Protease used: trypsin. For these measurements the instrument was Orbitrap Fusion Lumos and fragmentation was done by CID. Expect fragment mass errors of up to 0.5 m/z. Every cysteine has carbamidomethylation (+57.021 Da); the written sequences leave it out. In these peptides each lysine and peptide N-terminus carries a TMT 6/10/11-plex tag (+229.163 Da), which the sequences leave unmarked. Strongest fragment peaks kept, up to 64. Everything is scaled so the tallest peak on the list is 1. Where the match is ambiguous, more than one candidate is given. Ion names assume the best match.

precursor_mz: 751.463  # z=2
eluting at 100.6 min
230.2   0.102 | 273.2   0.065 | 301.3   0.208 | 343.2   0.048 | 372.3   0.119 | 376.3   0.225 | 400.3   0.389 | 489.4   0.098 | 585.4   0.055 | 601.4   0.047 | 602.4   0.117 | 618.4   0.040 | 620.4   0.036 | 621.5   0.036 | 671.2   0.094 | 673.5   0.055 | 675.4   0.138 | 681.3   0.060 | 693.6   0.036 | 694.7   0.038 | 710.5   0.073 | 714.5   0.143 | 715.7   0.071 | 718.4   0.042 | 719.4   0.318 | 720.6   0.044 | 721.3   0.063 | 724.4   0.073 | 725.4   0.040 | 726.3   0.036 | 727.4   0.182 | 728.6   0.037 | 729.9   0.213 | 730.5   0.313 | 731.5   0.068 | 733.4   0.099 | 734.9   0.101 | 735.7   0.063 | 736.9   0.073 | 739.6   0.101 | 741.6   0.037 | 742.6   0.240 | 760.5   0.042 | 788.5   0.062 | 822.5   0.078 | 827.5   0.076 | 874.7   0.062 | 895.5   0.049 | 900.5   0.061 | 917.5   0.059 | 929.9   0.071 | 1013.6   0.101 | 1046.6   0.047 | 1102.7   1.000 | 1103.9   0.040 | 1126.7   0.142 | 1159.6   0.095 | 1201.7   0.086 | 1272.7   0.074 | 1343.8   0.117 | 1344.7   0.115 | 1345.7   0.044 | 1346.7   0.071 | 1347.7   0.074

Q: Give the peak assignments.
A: 273.2 a1; 301.3 b1; 372.3 a2; 376.3 y1; 400.3 b2; 489.4 y2; 585.4 y3-NH3; 601.4 y9²⁺; 602.4 y3; 673.5 y4; 724.4 b5-H2O; 742.6 precursor-H2O²⁺; 760.5 y5; 874.7 y6; 900.5 b7; 1013.6 b8; 1102.7 y8; 1126.7 b9; 1201.7 y9

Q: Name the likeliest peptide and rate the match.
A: AVPMNSALIK - 99%

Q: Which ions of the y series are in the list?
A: y1, y2, y3, y4, y5, y6, y8 and y9.

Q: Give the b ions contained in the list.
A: b1, b2, b7, b8 and b9.

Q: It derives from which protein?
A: Piezo-type mechanosensitive ion channel component 1 (PIEZO1, Q92508), residues 1074 to 1083.

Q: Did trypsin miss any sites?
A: It has none.